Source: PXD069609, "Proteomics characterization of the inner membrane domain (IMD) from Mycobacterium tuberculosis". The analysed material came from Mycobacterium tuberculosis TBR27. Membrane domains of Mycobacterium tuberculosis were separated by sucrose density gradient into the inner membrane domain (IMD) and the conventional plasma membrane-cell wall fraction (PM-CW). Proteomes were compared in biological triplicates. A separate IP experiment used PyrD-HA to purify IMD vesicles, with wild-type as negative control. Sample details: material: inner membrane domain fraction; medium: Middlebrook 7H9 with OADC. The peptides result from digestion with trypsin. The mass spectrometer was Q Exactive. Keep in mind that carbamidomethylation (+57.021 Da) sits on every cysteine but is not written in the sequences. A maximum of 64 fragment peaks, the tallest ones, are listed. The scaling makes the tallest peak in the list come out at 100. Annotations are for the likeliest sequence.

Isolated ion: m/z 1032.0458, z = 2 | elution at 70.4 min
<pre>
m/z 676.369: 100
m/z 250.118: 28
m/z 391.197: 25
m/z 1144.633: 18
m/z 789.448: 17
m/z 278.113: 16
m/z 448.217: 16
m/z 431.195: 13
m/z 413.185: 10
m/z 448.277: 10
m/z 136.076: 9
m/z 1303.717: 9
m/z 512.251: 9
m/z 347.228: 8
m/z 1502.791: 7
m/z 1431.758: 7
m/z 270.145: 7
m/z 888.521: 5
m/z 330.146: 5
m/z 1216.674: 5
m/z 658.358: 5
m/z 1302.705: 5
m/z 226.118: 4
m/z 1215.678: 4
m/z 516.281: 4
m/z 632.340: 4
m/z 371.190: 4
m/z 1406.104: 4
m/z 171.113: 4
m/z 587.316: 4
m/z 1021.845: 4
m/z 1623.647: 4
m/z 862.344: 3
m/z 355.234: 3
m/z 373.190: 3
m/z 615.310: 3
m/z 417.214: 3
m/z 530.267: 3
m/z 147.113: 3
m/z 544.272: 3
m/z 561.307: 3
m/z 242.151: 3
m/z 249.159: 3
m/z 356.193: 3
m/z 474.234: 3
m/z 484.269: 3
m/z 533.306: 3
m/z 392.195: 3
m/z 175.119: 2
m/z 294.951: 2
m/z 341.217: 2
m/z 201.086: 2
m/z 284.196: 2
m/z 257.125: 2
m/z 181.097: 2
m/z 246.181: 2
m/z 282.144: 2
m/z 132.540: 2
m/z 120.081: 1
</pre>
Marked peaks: 147.113 [y1] | 246.181 [y2] | 347.228 [y3] | 448.277 [y4] | 676.369 [y6] | 789.448 [y7] | 888.521 [y8] | 1144.633 [y11] | 1215.678 [y12] | 1302.705 [y13] | 1431.758 [y14] | 1502.791 [y15] | 278.113 [b2] | 391.197 [b3] | 448.217 [b4] | 561.307 [b5] | 632.340 [b6] | 658.358 [y6-H2O] | 373.190 [b3-H2O] | 431.195 [b4-NH3] | 544.272 [b5-NH3] | 615.310 [b6-NH3] | 250.118 [a2] | 533.306 [a5] | 171.113 [int. LG] | 201.086 [int. AE] | 242.151 [int. GLA] | 257.125 [int. GAQ] | 284.196 [int. LGL] | 330.146 [int. PMT] | 341.217 [int. QVI] | 355.234 [int. LGLA] | 356.193 [int. GAQV] | 371.190 [int. GLAE] | 530.267 [int. PMTTV] | 136.076 [imm. Y] | 392.195 [b3 isotope] | 1216.674 [y12 isotope]
Sequence: NYLGLAESAGAQVIPMTTVK
Confidence: 0.99
Modifications: none
Monoisotopic mass: 2062.0769 Da
Precursor error: +0.1 ppm
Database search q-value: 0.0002
Source protein: Cholesterol oxidase (choD, P9WMV9)
Residues: 212-231
Organism: Mycobacterium tuberculosis
Neutral mass: 2062.077 Da
Order taken from the database: N1-Y2, G10-Q12, P15-M16